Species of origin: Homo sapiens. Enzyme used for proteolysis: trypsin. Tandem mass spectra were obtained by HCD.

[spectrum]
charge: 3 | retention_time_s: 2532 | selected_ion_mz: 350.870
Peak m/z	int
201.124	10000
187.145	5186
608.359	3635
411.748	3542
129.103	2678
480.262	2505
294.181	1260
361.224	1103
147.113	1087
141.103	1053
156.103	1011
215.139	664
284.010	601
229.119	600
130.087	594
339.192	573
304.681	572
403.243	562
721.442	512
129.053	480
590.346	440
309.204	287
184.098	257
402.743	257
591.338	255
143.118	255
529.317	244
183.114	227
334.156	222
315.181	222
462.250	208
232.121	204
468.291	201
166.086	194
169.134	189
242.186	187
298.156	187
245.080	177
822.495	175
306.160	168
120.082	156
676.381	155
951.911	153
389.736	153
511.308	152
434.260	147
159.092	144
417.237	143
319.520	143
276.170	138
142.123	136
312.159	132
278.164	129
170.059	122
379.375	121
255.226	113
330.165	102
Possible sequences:
* DITLKWFK (confidence 0.70)
* DLTLKWFK (confidence 0.30)
Leucine and isoleucine cannot be told apart here.
Neutral mass: 1049.588 Da
Annotated peaks (best match): Imm-F 120.082 | y1-H2O 129.103 | y1-NH3 130.087 | y1 147.113 | Imm-W 159.092 | IT-CO internal 187.145 | a2 201.124 | IT internal 215.139 | b2 229.119 | y3-NH3++ 232.121 | LK internal 242.186 | y2-H2O 276.170 | y2 294.181 | y4++ 304.681 | WF-CO internal 306.160 | b3-H2O 312.159 | KW internal 315.181 | b3 330.165 | WF internal 334.156 | y5++ 361.224 | y6-H2O++ 402.743 | y6++ 411.748 | y3-H2O 462.250 | y7++ 468.291 | y3 480.262 | TLKW internal 529.317 | y4-H2O 590.346 | y4-NH3 591.338 | y4 608.359 | y5 721.442 | y6 822.495